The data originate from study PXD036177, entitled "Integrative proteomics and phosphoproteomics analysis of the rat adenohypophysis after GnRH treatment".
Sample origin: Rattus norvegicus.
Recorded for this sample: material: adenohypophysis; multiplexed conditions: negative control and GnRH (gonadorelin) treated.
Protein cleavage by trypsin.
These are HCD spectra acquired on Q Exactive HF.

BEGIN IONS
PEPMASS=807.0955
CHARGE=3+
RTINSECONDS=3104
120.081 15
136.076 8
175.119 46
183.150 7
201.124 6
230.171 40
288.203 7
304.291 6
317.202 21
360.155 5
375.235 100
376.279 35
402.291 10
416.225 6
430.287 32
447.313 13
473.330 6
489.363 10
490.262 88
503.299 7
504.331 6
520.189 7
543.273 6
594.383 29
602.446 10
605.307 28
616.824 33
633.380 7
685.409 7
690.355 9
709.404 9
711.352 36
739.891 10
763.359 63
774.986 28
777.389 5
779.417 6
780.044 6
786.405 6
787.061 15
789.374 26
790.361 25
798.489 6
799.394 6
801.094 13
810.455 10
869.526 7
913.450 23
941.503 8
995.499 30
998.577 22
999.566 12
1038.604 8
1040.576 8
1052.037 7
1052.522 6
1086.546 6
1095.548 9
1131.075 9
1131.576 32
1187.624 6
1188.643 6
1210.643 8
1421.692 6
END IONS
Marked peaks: 376.28: y1 +K(+229.16) | 447.31: y2 +A | 594.38: y3 +F | 709.40: y4 +D | 810.46: y5 +T | 941.50: y6 +M | 1040.58: y7 +V | 1187.62: y8 +F | 1421.69: y10 +PD(+21.98) | 711.35: y10 2+ | 995.50: y16 2+ | 1052.04: y17 2+ +L | 317.20: b1 +(+229.16)-S | 430.29: b2 +L | 685.41: b5 +PAS | 798.49: b6 +L | 869.53: b7 +A | 998.58: b8 +E | 402.29: a2 | 801.09: p-H2O 3+ | 120.08: immonium F | 230.17: cleaved tag
Ranking:
1. (+229.16)-SLPASLAEPDFVMTDFAK(+229.16) with a sodium ion in place of a proton (+21.982 Da) (unlocalised)	fairly confident
Protein's organism: Rattus norvegicus